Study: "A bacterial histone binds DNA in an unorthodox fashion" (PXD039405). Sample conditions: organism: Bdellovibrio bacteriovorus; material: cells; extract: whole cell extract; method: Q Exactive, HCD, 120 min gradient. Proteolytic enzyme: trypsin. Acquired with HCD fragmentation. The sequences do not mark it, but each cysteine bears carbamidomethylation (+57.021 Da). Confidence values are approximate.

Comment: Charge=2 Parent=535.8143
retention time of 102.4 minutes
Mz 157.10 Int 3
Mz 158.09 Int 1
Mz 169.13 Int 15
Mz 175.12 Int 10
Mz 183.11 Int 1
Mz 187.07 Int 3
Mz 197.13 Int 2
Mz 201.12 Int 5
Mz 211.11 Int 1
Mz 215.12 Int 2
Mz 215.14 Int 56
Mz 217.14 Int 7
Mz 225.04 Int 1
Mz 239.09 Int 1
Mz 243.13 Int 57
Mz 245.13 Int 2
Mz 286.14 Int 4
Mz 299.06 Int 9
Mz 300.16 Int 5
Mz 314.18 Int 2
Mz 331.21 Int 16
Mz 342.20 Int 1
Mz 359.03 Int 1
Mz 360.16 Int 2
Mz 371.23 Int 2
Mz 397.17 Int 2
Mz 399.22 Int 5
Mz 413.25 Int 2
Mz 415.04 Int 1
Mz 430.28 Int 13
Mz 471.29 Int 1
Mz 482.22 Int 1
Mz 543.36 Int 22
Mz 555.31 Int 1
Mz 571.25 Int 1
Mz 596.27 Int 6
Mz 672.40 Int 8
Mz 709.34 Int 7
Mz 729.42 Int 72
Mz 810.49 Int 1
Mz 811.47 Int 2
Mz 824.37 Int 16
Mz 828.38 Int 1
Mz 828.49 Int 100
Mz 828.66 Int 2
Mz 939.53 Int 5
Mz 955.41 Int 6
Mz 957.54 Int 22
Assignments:
mz,ion
175.12,y1
331.21,y3
430.28,y4
543.36,y5
672.40,y6
729.42,y7
828.49,y8
957.54,y9
243.13,b2
342.20,b3
399.22,b4
158.09,y1-NH3
314.18,y3-NH3
413.25,y4-NH3
810.49,y8-H2O
811.47,y8-NH3
939.53,y9-H2O
215.14,a2
371.23,a4
157.10,internal-VG
187.07,internal-GE
286.14,internal-EVG
300.16,internal-GEL
Proposed sequence: IEVGELVGVR, probability 99%
Precursor error: +0.8 ppm; Share of listed intensity explained: 81%; Bond coverage: 8 of 9; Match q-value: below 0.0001; Protein match: Cytochrome c domain-containing protein (B9G79_12920, A0A1Z3NAA3); Species: Bdellovibrio bacteriovorus; Neutral mass: 1069.614 Da; Residues the ladder does not order: G8-V9
Likely interfering peptide: LMDLNCFR/2 at m/z 534.75, with b3 360.16, y3 482.22, y5 709.34, y6 824.37, y7 955.41